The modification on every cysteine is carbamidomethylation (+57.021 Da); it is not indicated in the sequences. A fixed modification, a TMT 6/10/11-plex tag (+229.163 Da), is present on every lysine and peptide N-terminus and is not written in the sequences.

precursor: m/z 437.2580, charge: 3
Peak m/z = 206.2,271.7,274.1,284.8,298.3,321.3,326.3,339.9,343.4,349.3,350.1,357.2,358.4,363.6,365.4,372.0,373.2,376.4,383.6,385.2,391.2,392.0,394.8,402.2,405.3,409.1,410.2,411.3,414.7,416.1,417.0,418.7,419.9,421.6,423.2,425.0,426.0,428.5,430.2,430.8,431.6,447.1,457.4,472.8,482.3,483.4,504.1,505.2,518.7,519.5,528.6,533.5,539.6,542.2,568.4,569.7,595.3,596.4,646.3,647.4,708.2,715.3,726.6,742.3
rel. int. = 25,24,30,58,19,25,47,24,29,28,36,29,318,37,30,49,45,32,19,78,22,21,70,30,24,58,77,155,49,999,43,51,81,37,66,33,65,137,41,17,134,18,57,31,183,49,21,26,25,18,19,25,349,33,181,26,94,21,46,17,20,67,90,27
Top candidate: LPQM(ox)LAHVR - firm, 99%
Modified residues: oxidation on M4; Elemental formula: C55[13C]4H101N16[15N]O14S; Calculated monoisotopic mass: 1308.7539 Da; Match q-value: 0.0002; Protein: E3 ubiquitin-protein ligase LRSAM1 (LRSAM1, Q6UWE0); Residues: 165-173; Taxon: Homo sapiens; Observed mass: 1308.752 Da; Stretches of unproven order: L1-M4, V8-R9
Annotated peaks: 274.1 is y2; 411.3 is y3; 482.3 is y4; 595.3 is y5; 358.4 is b4²⁺; 568.4 is b3 or b8²⁺; 431.6 is parent-H2O³⁺; 483.4 is y4 13C; 596.4 is y5 13C

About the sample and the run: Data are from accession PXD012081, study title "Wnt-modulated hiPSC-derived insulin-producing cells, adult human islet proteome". Sample species: Homo sapiens. Recorded for this sample: run type: fraction series; material: hiPSC-derived pancreatic endocrine cells and adult pancreatic islets (mixed in TMT pool); extract: basic pH reversed-phase peptide fraction. Digested with trypsin. Tandem mass spectra were obtained on Orbitrap Fusion by means of CID fragmentation. Fragment masses are of low resolution, good to about 0.5 m/z.